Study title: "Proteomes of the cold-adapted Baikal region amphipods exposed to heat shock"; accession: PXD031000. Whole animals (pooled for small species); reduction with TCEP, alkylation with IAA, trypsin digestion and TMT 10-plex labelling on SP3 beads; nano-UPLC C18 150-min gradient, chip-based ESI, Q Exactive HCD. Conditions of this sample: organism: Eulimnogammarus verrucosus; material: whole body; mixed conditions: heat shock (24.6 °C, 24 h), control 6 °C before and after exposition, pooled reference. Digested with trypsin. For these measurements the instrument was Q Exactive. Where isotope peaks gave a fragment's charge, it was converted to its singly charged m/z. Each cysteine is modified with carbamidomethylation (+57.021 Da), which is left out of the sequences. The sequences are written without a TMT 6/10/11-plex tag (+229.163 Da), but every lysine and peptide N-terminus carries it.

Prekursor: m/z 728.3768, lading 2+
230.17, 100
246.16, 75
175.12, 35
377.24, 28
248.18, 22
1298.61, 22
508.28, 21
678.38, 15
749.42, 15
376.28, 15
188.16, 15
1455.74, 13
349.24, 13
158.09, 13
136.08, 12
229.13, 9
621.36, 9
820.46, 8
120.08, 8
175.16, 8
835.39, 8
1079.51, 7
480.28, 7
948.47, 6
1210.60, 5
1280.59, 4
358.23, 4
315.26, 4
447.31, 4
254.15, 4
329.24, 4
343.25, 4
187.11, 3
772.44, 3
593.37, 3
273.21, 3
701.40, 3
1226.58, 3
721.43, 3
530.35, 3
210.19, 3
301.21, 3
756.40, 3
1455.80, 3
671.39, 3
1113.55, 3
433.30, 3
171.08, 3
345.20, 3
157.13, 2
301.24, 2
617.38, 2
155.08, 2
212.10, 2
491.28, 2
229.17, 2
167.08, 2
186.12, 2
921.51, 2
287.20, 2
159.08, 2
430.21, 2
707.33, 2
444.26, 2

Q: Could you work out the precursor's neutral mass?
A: 1454.739 Da, found by subtracting 1.00728 from the m/z and multiplying the difference by 2.

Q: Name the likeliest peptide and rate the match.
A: FMLGAATSSDAR
P(correct): 99%
Runners-up: -

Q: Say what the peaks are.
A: 230.17: tag ion, 246.16: y2, 175.12: y1, 377.24: b1, 508.28: b2, 678.38: b4, 749.42: b5, 1455.74: p, 349.24: a1, 158.09: y1-NH3, 229.13: y2-NH3, 621.36: b3, 820.46: b6, 120.08: imm. F, 835.39: y9, 1079.51: y11, 480.28: a2, 948.47: y10, 1210.60: b10, 593.37: a3, 721.43: a5, 921.51: b7, 707.33: y7